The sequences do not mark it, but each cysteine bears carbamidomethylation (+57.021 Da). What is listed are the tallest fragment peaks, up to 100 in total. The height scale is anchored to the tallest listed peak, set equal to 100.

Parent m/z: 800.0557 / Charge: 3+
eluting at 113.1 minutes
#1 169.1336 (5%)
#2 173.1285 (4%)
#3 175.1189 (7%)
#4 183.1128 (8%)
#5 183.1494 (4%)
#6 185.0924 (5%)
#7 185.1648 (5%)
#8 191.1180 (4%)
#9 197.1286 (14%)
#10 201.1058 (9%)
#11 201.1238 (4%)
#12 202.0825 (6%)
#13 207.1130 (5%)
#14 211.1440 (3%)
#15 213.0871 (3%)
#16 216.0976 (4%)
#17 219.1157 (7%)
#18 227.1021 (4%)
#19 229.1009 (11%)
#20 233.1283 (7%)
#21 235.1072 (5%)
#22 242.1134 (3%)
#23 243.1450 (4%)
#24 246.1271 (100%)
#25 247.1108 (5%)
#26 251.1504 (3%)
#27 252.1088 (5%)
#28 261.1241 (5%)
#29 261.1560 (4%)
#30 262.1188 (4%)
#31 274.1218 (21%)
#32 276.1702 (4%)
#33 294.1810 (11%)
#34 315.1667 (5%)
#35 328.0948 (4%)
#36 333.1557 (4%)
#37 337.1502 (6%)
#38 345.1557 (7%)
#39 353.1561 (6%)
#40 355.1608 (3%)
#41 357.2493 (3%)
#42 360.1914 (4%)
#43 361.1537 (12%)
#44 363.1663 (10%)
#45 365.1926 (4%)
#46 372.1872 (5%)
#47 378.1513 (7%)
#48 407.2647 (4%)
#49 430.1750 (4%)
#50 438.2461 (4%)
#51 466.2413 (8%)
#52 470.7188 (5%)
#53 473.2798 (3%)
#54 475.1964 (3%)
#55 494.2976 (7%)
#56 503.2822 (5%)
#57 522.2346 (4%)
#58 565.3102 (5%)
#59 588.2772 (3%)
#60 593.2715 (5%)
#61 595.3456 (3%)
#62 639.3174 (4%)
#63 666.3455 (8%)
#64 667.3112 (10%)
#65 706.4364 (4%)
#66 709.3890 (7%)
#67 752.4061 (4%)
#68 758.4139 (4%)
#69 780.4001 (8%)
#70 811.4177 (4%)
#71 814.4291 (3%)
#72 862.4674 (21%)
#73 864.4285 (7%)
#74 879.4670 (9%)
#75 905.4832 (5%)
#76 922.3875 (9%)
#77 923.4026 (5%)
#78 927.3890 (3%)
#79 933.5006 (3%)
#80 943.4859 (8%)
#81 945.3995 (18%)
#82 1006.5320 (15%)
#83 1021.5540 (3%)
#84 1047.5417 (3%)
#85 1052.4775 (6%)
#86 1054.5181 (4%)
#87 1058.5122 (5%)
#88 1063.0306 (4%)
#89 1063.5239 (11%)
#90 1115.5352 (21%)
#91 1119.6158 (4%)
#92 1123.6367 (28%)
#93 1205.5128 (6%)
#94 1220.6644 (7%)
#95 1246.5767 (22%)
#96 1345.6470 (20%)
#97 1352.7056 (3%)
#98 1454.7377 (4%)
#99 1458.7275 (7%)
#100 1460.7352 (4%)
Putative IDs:
#1 CLSNLTGGHIVMGDSFNTSLFK (0.99)
Modified residues: only the fixed ones; Molecular formula: C104H164N28O33S2; Matched intensity: 42%; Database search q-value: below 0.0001; Protein match: Protein transport protein SEC23 (sec23b, A0A8C4IAY9); Species: Dicentrarchus labrax; Precursor neutral mass: 2397.145 Da; Residues whose order the peaks leave open: C1-L2, T6-H9, S15-F16, F21-K22
Ions assigned:
mz,ion
216.10,int. TGG
246.13,a2
252.11,int. GGH
274.12,b2
276.17,y2-H2O
294.18,y2
315.17,int. LSN
333.16,a3
345.16,int. FNT-H2O
353.16,int. TGGH
361.15,b3
363.17,int. FNT
365.19,int. GGHI
407.26,y3
470.72,b9++
475.20,b4
494.30,y4
588.28,b5
595.35,y5
709.39,y6
923.40,b9-NH3
943.49,y8
1054.52,y20-NH3++
1058.51,y9
1063.03,y20++
1115.54,y10
1246.58,y11
1345.65,y12
1458.73,y13

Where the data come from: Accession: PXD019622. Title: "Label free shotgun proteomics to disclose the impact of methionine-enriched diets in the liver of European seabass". This sample is of Dicentrarchus labrax origin. Digest: trypsin. Data acquired on Q Exactive.